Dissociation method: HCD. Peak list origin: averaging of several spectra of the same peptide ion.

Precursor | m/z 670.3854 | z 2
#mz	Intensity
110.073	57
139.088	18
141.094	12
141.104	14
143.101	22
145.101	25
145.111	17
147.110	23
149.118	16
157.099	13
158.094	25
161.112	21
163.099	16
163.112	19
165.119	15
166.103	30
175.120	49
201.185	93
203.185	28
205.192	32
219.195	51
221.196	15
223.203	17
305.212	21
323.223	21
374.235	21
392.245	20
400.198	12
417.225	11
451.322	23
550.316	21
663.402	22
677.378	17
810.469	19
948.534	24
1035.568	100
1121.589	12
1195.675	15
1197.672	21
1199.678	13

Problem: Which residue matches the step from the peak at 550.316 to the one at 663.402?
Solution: The separation is 113.086, consistent with leucine or isoleucine (L/I) at residue mass 113.084.

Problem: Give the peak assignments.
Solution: 175.120: y1 +R; 417.225: y4 +NAG; 677.378: y6 +FI; 948.534: y9 +SAI; 392.245: b1 +(+304.21)-S; 550.316: b3 +SA; 663.402: b4 +I; 810.469: b5 +F; 158.094: y1-NH3; 400.198: y4-NH3; 305.212: intact tag

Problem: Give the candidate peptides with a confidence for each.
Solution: (+304.21)-SSAIFINAGR - firm, 99%

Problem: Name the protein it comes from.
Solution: Glyoxylate/hydroxypyruvate reductase B (ghrB, P37666), residues 228 to 237.